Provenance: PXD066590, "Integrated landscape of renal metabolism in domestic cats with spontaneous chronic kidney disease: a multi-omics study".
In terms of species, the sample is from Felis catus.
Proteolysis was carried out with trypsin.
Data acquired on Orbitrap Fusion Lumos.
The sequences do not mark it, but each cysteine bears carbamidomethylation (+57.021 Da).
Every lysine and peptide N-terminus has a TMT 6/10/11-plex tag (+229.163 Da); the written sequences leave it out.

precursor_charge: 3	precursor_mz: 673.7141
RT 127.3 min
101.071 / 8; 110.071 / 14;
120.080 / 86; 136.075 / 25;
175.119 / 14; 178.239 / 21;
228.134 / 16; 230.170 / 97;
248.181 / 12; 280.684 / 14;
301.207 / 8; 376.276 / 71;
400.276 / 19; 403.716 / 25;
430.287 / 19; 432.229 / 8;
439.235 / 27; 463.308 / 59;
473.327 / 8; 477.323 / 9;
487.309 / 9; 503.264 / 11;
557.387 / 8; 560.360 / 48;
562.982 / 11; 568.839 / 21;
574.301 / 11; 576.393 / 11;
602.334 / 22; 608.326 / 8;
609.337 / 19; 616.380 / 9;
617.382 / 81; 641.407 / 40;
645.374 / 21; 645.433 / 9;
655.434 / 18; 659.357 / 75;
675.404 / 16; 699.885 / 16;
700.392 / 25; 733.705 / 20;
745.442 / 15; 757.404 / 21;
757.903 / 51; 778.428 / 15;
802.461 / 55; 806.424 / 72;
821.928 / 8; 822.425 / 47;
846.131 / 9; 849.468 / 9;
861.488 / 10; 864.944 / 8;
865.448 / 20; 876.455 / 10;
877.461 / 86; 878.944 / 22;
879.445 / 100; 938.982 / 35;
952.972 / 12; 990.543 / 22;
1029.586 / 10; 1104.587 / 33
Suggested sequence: SDAVGFALNLGQGPSK (99%)
Modified residues: only the fixed ones
Elemental formula: C84[13C]8H149N21[15N]2O27
Calculated monoisotopic mass: 2018.1202 Da
Intensity explained: 54%
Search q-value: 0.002
Fragment annotation: 101.071 is imm(Q); 120.080 is imm(F); 228.134 is internal-LN; 230.170 is cleaved tag; 280.684 is y3²⁺; 376.276 is y1; 432.229 is b2; 463.308 is y2; 503.264 is b3; 560.360 is y3; 602.334 is b4; 617.382 is y4; 659.357 is b5; 700.392 is y12-H2O²⁺; 745.442 is y5; 778.428 is a6; 802.461 is y6; 806.424 is b6; 849.468 is a7; 877.461 is b7; 990.543 is b8; 1029.586 is y8; 1104.587 is b9